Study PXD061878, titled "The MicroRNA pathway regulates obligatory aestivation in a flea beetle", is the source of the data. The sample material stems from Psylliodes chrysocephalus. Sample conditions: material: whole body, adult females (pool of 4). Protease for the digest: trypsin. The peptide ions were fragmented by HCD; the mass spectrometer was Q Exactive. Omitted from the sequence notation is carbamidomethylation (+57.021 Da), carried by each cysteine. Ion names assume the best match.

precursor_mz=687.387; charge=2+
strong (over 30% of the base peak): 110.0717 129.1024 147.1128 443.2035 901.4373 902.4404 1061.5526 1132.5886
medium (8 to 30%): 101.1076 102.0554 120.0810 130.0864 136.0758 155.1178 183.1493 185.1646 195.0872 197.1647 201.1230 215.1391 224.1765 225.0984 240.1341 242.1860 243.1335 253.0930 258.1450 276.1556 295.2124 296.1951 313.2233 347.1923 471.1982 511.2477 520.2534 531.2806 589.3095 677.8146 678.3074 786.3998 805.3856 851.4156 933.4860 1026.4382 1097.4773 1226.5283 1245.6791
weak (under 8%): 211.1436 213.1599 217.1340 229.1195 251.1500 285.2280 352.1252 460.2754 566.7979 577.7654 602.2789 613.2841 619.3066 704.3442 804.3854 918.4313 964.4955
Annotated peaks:
- y1 +K, 147.1128
- y2 +E, 276.1556
- y3 +A, 347.1923
- y4 +L, 460.2754
- y6 +DE, 704.3442
- y7 +F, 851.4156
- y8 +I, 964.4955
- y9 +P, 1061.5526
- y9 2+, 531.2806
- y10 +A, 1132.5886
- y10 2+, 566.7979
- y11 +L, 1245.6791
- b2 +KL, 242.1860
- b3 +A, 313.2233
- y1-H2O, 129.1024
- y1-NH3, 130.0864
- y2-H2O, 258.1450
- b2-H2O, 224.1765
- b3-H2O, 295.2124
- b3-NH3, 296.1951
- a1, 101.1076
- a3, 285.2280
- int PIFDE, 602.2789
- E immonium, 102.0554
- F immonium, 120.0810
Candidate: KLAPIFDELAEK
Confidence in the match: 99%
Alternative assignments: nothing close
Molecular formula: C64H104N14O19; Intensity explained: 49%; Cleavages seen: 10 of 11; Residues whose order the peaks leave open: D7-E8